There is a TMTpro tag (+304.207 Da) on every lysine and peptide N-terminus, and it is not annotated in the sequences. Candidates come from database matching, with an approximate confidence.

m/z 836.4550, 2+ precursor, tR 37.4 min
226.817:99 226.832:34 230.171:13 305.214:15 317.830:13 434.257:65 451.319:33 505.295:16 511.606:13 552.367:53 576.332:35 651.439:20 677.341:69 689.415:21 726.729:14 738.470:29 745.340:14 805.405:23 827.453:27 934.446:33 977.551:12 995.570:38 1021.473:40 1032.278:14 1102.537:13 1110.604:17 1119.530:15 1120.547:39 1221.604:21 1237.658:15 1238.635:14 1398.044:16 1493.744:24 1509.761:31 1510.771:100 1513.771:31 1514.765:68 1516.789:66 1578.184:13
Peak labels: y1 = 451.319, y2 = 552.367, y3 = 651.439, y4 = 738.470, y6 = 995.570, y7 = 1110.604, y8 = 1238.635, b1 = 434.257, b3 = 677.341, b4 = 805.405, b5 = 934.446, b6 = 1021.473, b7 = 1120.547, b8 = 1221.604, y6-H2O = 977.551, b7-H2O = 1102.537, p-H2O++ = 827.453, cleaved tag = 305.214
Sequence: EQDQESVTK (99%)
Calculated mass: 1670.8972 Da; Share of listed intensity explained: 46%; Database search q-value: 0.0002; Order not fixed by the main ion series: none

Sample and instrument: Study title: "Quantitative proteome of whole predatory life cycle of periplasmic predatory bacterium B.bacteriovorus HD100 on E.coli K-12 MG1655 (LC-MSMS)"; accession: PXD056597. Origin (species): Bdellovibrio bacteriovorus HD100. Experimental condition: strain: HD100 and K-12 MG1655; material: cell pellet; genotype: wild type; medium: Ca/HEPES buffer. The enzyme used for digestion was trypsin. Instrument of acquisition: Orbitrap Fusion Lumos.